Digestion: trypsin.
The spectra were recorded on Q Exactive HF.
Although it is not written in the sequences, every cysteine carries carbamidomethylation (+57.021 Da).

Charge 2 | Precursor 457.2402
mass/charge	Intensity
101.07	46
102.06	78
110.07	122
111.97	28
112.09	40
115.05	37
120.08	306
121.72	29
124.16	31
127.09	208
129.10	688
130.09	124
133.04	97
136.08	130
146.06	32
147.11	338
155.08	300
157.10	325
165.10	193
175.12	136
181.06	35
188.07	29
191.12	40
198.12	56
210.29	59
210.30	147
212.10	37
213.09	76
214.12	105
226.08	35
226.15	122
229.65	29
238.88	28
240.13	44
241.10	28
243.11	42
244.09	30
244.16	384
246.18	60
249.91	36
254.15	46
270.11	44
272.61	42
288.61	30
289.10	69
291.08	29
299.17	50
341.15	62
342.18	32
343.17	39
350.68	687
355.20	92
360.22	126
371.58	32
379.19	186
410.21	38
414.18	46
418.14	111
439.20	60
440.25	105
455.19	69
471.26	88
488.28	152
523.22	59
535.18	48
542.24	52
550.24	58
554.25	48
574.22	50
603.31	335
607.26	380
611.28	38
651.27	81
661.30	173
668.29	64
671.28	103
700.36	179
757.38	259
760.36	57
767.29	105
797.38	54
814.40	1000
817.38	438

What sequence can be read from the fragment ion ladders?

The precursor's neutral mass is 912.466 Da, given m/z 457.2402 and charge 2+.

Stepping through the y ions from the C-terminus, beginning from water plus a proton (19.018):
y1 147.11: +128.09 = K
y2 246.18: +99.07 = V
y3 360.22: +114.04 = N
y4 488.28: +128.06 = Q
y5 603.31: +115.03 = D
y6 700.36: +97.05 = P
y7 757.38: +57.02 = G
y8 814.40: +57.02 = G
Spacing between the final y ion and MH+: 99.07 = V

In the b series, reading runs from the N-terminus and begins at a proton (1.007):
b 157.10: +156.09 = a gap, perhaps R, or G + V
b 214.12: +57.02 = G
b 554.25: +340.13 = unidentified residues
b 668.29: +114.04 = N
Going from the last b ion to the whole peptide (MH+ minus water): 227.17 = a gap, perhaps K + V

Peptide matched to the spectrum: VGGPDQNVK, computed mass 912.466 Da.

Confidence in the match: 0.99
Peak annotations:
imm(Q): 101.07
int(GG): 115.05
int(GP-CO): 127.09
a2: 129.10
y1-NH3: 130.09
y1: 147.11
int(GP): 155.08
b2: 157.10
int(GGP): 212.10
int(PD): 213.09
b3: 214.12
int(QN): 243.11
int(DQ): 244.09
y2: 246.18
int(GPD): 270.11
int(PDQ): 341.15
int(QNV): 342.18
y6²⁺: 350.68
y3: 360.22
y7²⁺: 379.19
int(PDQN): 455.19
y4-NH3: 471.26
y4: 488.28
b6: 554.25
y5: 603.31
b7-NH3: 651.27
b7: 668.29
y6: 700.36
y7: 757.38
y8-NH3: 797.38
y8: 814.40